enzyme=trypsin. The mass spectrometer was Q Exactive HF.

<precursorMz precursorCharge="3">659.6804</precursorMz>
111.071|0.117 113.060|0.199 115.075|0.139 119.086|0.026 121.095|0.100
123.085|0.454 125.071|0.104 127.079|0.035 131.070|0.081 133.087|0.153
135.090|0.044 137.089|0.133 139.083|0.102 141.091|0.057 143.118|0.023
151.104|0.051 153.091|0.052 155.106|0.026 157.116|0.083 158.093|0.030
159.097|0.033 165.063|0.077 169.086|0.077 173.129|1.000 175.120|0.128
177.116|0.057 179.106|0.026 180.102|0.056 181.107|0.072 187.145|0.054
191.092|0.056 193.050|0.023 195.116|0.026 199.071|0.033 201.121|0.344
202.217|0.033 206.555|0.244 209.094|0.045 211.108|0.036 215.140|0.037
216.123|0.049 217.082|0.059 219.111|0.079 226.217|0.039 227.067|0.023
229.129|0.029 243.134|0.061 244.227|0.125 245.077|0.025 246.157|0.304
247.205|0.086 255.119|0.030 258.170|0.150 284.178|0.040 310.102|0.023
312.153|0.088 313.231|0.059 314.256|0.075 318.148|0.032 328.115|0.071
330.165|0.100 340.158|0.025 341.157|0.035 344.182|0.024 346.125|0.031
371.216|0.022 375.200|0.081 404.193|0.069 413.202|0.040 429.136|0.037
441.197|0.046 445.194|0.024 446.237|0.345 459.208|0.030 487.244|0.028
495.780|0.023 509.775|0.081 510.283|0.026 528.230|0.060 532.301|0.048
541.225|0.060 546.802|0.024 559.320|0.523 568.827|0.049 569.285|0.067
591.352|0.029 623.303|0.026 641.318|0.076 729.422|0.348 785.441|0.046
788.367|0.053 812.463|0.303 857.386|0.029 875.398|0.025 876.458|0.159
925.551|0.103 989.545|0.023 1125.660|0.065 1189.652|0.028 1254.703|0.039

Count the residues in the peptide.
Peptide length = 18 residues.

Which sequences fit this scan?
SLEDTLESLIM[Oxidation]AVLAEAR (near certain, 99%)

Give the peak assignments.
175.120 [y(1)] | 246.157 [y(2)] | 375.200 [y(3)] | 446.237 [y(4)] | 559.320 [y(5)] | 729.422 [y(7)] | 876.458 [y(8)] | 989.545 [y(9)] | 1189.652 [y(11)] | 201.121 [b(2)] | 330.165 [b(3)] | 445.194 [b(4)] | 788.367 [b(7)] | 875.398 [b(8)] | 158.093 [y(1)-NH3] | 229.129 [y(2)-NH3] | 812.463 [y(8)-CH4SO] | 925.551 [y(9)-CH4SO] | 1125.660 [y(11)-CH4SO] | 1254.703 [y(12)-CH4SO] | 312.153 [b(3)-H2O] | 528.230 [b(5)-H2O] | 641.318 [b(6)-H2O] | 857.386 [b(8)-H2O] | 173.129 [a(2)] | 187.145 [TL-CO internal] | 199.071 [DT-H2O internal] | 215.140 [TL internal] | 217.082 [DT internal] | 227.067 [ED-H2O internal] | 243.134 [LE internal] | 245.077 [ED internal] | 318.148 [M[Oxidation]AV internal] | 328.115 [EDT-H2O internal] | 344.182 [TLE internal] | 346.125 [EDT internal] | 459.208 [LEDT internal]

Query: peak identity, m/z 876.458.
Peak at m/z 876.458, assigned y(8): the last 8 residues (MAVLAEAR), charge 1+.

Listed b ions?
b2, b3, b4, b7 and b8.